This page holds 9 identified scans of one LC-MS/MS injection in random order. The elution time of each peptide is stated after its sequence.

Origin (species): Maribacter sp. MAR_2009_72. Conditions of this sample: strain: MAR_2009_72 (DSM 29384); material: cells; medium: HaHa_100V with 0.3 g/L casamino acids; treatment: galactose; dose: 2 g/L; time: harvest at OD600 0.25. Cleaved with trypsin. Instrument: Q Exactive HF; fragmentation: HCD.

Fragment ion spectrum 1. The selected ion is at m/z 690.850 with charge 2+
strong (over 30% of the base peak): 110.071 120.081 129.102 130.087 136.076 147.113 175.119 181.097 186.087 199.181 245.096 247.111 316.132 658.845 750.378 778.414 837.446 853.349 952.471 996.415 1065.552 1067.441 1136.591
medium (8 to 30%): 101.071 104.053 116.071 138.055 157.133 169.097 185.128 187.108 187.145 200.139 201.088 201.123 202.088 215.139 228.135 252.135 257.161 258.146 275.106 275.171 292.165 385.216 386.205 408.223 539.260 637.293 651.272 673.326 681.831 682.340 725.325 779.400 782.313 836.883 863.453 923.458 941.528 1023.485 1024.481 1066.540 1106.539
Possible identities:
  M(+15.99)PALDFSSIQQK: 0.90
Interpreted peaks:
immonium Q	101.071
immonium M	104.053
immonium F	120.081
y1-H2O	129.102
y1-NH3	130.087
y1	147.113
b2-CH4SO	181.097
b2	245.096
b3-CH4SO	252.135
y2-H2O	257.161
y2-NH3	258.146
y2	275.171
b3	316.132
y3-H2O	385.216
y3-NH3	386.205
parent-CH4SO++	658.845
parent-H2O++	681.831
y7	837.446
y8	952.471
y9	1065.552
y10	1136.591
Elution time: 49.5 minutes

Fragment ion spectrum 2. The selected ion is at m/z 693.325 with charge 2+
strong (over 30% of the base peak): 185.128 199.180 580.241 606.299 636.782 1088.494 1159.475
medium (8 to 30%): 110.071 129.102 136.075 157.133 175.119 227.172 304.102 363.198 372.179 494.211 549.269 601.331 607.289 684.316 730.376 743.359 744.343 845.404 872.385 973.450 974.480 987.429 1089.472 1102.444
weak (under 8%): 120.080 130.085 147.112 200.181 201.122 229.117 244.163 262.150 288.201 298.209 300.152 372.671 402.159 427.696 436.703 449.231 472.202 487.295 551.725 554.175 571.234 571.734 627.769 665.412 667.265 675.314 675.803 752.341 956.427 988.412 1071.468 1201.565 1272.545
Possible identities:
  LIGDDEHGWTSR: 0.99
Interpreted peaks:
immonium H	110.071
y1	175.119
a2	199.180
a2 isotope	200.181
b2	227.172
y2	262.150
y3	363.198
y6++	372.179
y7-H2O++	427.696
y7++	436.703
y8++	494.211
y4	549.269
y9++	551.725
y10-H2O++	571.234
y10-NH3++	571.734
y10++	580.241
y5	606.299
y11-H2O++	627.769
y11++	636.782
parent-H2O++	684.316
y6	743.359
y7	872.385
y8	987.429
y9	1102.444
y10	1159.475
y11	1272.545
Elution time: 38.2 minutes

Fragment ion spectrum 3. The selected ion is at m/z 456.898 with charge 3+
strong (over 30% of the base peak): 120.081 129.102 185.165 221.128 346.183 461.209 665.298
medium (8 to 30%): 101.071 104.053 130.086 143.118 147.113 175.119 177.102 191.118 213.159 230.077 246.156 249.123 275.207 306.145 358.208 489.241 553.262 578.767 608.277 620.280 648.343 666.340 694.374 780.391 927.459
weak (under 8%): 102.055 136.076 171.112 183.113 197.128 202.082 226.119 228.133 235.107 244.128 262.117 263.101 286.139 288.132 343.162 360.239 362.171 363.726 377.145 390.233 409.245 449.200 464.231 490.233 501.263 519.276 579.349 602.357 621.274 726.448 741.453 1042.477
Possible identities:
  VLNDFNFEDKK: 0.99
Interpreted peaks:
immonium E	102.055
immonium F	120.081
y1-H2O	129.102
y1-NH3	130.086
y1	147.113
a2	185.165
b2	213.159
y2	275.207
int LND	343.162
int NDF	377.145
y3	390.233
y7++	464.231
y4-H2O	501.263
y4	519.276
y9++	578.767
y5	666.340
y6	780.391
y7	927.459
y8	1042.477
Elution time: 42.2 minutes

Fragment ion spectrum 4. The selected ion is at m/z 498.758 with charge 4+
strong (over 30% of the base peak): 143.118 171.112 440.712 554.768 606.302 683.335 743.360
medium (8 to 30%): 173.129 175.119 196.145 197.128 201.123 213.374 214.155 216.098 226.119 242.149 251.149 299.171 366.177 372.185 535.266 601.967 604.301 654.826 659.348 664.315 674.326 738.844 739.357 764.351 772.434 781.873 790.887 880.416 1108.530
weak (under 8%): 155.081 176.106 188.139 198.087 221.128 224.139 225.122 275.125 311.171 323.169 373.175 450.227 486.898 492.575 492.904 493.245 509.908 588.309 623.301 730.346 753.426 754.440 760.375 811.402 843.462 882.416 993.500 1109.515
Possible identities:
  GLQISQGTVDIHHAGTAMR: 0.99
Interpreted peaks:
a2	143.118
b2	171.112
int IS-CO	173.129
y1	175.119
int SQ-H2O	198.087
int IS	201.123
int LQ-CO	214.155
int SQ	216.098
int LQ	242.149
int IH	251.149
int HH	275.125
b3	299.171
int DIH	366.177
y7++	372.185
y8++	440.712
y5	535.266
y10++	554.768
y11++	604.301
y6	606.302
y12++	654.826
y13-H2O++	674.326
y13++	683.335
y7	743.360
y15-H2O++	781.873
y15++	790.887
y8	880.416
y9	993.500
y10	1108.530
Elution time: 36.8 minutes

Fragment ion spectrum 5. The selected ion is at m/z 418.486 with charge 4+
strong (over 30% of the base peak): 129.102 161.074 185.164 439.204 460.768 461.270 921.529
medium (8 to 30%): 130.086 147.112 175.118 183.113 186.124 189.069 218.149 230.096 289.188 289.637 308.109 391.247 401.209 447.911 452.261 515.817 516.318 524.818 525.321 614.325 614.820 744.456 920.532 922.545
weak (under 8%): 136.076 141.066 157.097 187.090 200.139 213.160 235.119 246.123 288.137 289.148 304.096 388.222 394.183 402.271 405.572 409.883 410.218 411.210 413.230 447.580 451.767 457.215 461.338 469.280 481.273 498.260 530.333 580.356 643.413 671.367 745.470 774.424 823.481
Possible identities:
  EGRNPSTGKTIQIAAK: 0.99
Interpreted peaks:
y1-H2O	129.102
y1-NH3	130.086
y1	147.112
y2-H2O	200.139
y2	218.149
y3	289.188
y4	402.271
y12+++	405.572
b4-H2O	439.204
b4	457.215
y10++	515.817
y10++ isotope	516.318
y5	530.333
y6	643.413
y7	744.456
Elution time: 18.1 minutes

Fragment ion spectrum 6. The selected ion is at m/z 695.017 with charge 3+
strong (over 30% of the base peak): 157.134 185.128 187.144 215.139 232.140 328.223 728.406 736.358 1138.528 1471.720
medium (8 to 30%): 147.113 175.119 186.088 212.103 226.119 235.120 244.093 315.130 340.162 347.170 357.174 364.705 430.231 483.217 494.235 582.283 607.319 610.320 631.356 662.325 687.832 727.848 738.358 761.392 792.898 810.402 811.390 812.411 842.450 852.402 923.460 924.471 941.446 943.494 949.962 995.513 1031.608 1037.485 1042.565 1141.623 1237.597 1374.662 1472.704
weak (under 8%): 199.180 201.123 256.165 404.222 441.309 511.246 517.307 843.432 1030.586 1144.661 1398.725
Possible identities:
  ALANELPHVTNANMLFDGR: 0.99
Interpreted peaks:
a2	157.134
y1	175.119
b2	185.128
int AN	186.088
int VT	201.123
y2	232.140
int PH	235.120
int NE	244.093
b3	256.165
int ANE	315.130
y3	347.170
int NEL	357.174
y4	494.235
y5	607.319
y12++	687.832
y13-NH3++	727.848
y13++	736.358
y6	738.358
y14++	792.898
y7	852.402
y17-NH3++	941.446
y17++	949.962
y9	1037.485
y10	1138.528
y11	1237.597
y12	1374.662
y13	1471.720
Elution time: 58.6 minutes

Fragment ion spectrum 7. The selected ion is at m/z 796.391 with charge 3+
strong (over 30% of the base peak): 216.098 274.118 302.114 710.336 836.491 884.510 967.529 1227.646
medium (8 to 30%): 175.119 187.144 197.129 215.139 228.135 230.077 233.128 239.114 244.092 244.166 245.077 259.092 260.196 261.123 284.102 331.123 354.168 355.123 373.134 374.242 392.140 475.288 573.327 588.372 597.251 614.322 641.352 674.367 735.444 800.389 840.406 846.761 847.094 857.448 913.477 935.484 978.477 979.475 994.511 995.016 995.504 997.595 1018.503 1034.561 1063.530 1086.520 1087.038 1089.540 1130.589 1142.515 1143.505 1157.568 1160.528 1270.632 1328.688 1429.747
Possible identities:
  TNDEFITHTTPYMTFLTNIK: 0.99
Interpreted peaks:
b2	216.098
y2	260.196
b3	331.123
y3	374.242
y4	475.288
y5	588.372
y10++	614.322
y6	735.444
y7	836.491
y8	967.529
y18++	1086.520
y9	1130.589
b10-H2O	1142.515
b10-NH3	1143.505
b10	1160.528
y10	1227.646
y11	1328.688
y12	1429.747
Elution time: 71.2 minutes

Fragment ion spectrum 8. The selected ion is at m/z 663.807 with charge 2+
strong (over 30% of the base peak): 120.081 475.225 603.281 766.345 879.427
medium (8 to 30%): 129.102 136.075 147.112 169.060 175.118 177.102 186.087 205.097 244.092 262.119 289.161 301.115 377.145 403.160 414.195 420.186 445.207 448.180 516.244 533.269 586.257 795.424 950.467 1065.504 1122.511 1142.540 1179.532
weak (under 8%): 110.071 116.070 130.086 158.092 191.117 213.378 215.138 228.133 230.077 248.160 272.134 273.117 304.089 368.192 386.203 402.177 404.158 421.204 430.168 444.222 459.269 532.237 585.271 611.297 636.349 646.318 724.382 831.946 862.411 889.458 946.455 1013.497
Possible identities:
  FGGDALYQGENR: 0.99
Interpreted peaks:
immonium F	120.081
immonium Y	136.075
y1-NH3	158.092
y1	175.118
a2	177.102
int QG	186.087
b2	205.097
int GGD	230.077
int EN	244.092
b3	262.119
y2-NH3	272.134
y2	289.161
int GEN	301.115
b4	377.145
a5	420.186
b5-H2O	430.168
b5	448.180
y4	475.225
y5-H2O	585.271
y5-NH3	586.257
y5	603.281
y6	766.345
y7-NH3	862.411
y7	879.427
y8	950.467
y9	1065.504
y10	1122.511
y11	1179.532
Elution time: 38.2 minutes

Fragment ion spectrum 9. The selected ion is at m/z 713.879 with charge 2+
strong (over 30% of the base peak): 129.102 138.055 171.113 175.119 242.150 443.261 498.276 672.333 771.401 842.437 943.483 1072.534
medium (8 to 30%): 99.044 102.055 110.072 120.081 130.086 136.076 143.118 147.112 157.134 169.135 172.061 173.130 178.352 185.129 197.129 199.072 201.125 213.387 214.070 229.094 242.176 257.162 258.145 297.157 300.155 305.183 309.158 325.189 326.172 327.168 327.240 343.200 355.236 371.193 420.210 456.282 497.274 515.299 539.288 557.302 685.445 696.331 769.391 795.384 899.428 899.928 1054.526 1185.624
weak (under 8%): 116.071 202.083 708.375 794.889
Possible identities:
  GLALETAVDNPAQK: 0.99
Interpreted peaks:
immonium E	102.055
y1-H2O	129.102
y1-NH3	130.086
a2	143.118
y1	147.112
int LA-CO	157.134
b2	171.113
int LA	185.129
b3	242.150
y2-H2O	257.162
y2-NH3	258.145
int PAQ	297.157
a4	327.240
b4	355.236
y4	443.261
y5	557.302
y6	672.333
y7	771.401
y8	842.437
y9	943.483
y10-H2O	1054.526
y10	1072.534
y11	1185.624
Elution time: 43.0 minutes